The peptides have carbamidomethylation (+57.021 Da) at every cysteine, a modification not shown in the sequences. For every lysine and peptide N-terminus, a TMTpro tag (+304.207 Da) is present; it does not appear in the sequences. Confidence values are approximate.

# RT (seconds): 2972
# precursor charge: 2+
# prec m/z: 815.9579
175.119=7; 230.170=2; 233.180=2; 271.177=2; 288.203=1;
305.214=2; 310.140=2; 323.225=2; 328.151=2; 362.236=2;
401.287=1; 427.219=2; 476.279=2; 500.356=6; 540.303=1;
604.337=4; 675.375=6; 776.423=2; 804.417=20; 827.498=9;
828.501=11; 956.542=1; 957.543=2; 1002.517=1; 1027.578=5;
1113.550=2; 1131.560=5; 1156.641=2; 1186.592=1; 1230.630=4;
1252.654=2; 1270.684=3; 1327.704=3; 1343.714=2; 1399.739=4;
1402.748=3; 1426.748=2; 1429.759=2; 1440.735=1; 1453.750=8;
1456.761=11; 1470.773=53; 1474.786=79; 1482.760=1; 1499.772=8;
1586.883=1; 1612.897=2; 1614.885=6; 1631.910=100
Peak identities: 175.119 [y1]; 271.177 [y2-NH3]; 288.203 [y2]; 305.214 [cleaved tag]; 310.140 [EPT-H2O internal]; 328.151 [EPT internal]; 362.236 [b1]; 401.287 [y3]; 427.219 [PTEV internal]; 476.279 [b2]; 500.356 [y4]; 540.303 [PTEVI internal]; 604.337 [b3]; 675.375 [b4]; 776.423 [a5]; 804.417 [b5]; 827.498 [y7]; 956.542 [y8]; 1002.517 [b7]; 1027.578 [y9]; 1113.550 [b8-H2O]; 1131.560 [b8]; 1230.630 [b9]; 1252.654 [y11-NH3]; 1343.714 [b10]
Proposed peptide: GNQAEPTEVIIR
Chance of being right: 0.99
Modified residues: only the fixed ones; Calculated mass: 1629.9011 Da; Mass error: +0.1 ppm; Intensity explained: 23%; From protein: Ankyrin 3 (Ank3, A0ABK0M8U1); Residues: 2290-2301; Species: Rattus norvegicus; Observed mass: 1629.901 Da

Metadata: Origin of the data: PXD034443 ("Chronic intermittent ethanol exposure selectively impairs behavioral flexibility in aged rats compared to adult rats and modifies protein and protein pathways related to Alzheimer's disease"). The specimen is from Rattus norvegicus. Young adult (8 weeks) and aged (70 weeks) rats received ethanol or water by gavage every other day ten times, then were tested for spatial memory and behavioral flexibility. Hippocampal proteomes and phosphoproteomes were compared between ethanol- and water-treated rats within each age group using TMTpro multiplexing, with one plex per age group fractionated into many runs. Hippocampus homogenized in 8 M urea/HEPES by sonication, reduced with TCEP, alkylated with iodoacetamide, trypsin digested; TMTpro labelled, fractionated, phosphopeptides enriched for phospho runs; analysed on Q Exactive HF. Sample conditions: material: hippocampus; time: aged (70 weeks old at start); tmt mix: ethanol gavage and water gavage rats; fraction: 13. Digested with trypsin. The instrument used was Q Exactive HF.